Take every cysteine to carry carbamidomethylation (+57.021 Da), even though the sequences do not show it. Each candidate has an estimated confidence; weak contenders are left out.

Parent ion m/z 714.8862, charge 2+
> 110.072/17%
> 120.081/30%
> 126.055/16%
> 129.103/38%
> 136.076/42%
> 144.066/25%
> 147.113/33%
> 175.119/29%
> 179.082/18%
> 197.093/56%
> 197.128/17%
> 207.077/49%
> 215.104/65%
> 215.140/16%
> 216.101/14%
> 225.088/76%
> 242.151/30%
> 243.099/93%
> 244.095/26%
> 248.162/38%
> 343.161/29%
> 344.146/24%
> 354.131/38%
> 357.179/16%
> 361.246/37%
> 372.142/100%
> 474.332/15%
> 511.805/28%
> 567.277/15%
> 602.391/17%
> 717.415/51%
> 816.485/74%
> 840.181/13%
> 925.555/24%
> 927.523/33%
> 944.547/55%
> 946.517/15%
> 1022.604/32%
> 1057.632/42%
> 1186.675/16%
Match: [+42.0106]-EAELQVDQILTK, 70%
Fragment annotation:
  372.142 b(3)
  243.099 b(2)
  225.088 b(2)-H2O
  816.485 y(7)
  215.104 a(2)
  944.547 y(8)
  717.415 y(6)
  1057.632 y(9)
  248.162 y(2)
  129.103 y(1)-H2O
  354.131 b(3)-H2O
  361.246 y(3)
  927.523 y(8)-NH3
  147.113 y(1)
  242.151 internal LQ
  343.161 internal QVD
  244.095 internal DQ
  144.066 a(1)
  344.146 a(3)
  197.128 internal LT-H2O
  602.391 y(5)
  1186.675 y(10)
  357.179 internal DQI
  215.140 internal LT
  474.332 y(4)
  216.101 internal DQ-CO

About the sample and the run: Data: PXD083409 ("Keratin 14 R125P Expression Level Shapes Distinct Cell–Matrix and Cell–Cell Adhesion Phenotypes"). In terms of species, the sample is from Homo sapiens. Digestion protease: trypsin. The instrument used was Q Exactive HF.